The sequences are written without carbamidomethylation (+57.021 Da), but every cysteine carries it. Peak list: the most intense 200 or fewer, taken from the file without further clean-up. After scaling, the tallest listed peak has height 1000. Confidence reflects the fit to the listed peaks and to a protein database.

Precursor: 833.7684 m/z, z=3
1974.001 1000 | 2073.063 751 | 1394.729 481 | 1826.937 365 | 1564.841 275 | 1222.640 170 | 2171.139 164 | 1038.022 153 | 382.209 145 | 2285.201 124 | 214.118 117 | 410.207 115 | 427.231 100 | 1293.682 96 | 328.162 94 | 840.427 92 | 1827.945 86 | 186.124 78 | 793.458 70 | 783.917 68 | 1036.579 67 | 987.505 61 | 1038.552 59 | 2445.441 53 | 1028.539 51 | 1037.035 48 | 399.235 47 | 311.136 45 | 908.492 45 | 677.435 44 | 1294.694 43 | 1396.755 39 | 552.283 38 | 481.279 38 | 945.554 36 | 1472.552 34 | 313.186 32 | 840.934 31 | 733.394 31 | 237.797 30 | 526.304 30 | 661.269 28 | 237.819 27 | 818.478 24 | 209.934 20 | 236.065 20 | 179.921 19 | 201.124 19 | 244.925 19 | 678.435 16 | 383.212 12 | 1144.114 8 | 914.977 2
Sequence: GGVNVVFFDGITAGEKDFSTLVAR (confidence 0.99)
Modified residues: none
Calculated mass: 2498.2805 Da
Bonds covered: 13 of 23
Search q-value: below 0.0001
Residues the ladder does not order: G1-V3, G10-I11, G14-E15, F18-R24
Peak annotations: 793.458 y7, 908.492 y8, 1036.579 y9, 1222.640 y11, 1293.682 y12, 1394.729 y13, 1564.841 y15, 840.427 y16++, 1826.937 y17, 1974.001 y18, 987.505 y18++, 2073.063 y19, 1037.035 y19++, 214.118 b3, 328.162 b4, 427.231 b5, 526.304 b6, 1028.539 y19-NH3++, 311.136 b4-NH3, 410.207 b5-NH3, 186.124 a3, 399.235 a5, 313.186 internal VNV, 840.934 y16++ 13C, 1294.694 y12 13C, 1827.945 y17 13C

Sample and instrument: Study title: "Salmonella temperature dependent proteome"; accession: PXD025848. The sample analysed here came from Salmonella enterica subsp. enterica serovar Typhimurium str. 14028S. Sample conditions: strain: 14028s (NCTC 12023); genotype: wild type; material: whole cell lysate; treatment: growth temperature 20 °C; medium: LB medium. Enzyme used for proteolysis: trypsin. Instrument: Q Exactive.